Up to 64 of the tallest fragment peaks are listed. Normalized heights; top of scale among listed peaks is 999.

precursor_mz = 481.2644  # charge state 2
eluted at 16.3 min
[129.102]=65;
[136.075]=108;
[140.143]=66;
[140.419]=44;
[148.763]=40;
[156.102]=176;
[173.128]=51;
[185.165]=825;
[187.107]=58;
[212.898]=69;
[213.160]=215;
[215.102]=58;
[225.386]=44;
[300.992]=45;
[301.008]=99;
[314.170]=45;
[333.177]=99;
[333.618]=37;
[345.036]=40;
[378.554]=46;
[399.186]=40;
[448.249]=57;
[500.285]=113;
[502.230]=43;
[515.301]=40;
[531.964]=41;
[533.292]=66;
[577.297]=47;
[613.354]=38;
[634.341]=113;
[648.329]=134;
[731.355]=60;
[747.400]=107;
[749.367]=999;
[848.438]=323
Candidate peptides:
1. LVDTK[+72.0211]GEK [probable]
Modified residues: lactylation on K5
Molecular formula: C41H72N10O16
Monoisotopic mass: 960.5128 Da
Mass error: +1.5 ppm
Share of listed intensity explained: 65%
Protein: Digestive cysteine proteinase 1 isoform X1 (LOC113212999, A0A6J1TAC5)
Assigned peaks:
129.102: y1-H2O
185.165: a2
187.107: VD-CO internal
213.160: b2
215.102: VD internal
333.177: y3
533.292: y4
634.341: y5
731.355: y6-H2O
749.367: y6
848.438: y7

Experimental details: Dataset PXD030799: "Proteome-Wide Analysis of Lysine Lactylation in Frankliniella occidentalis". The sample was sourced from Frankliniella sp. BIOUG14947-G11. Experimental condition: material: whole insect; extract: anti-lactyllysine immunoaffinity enrichment. The peptides come from proteins digested with trypsin. Spectra were recorded on Q Exactive HF using HCD fragmentation.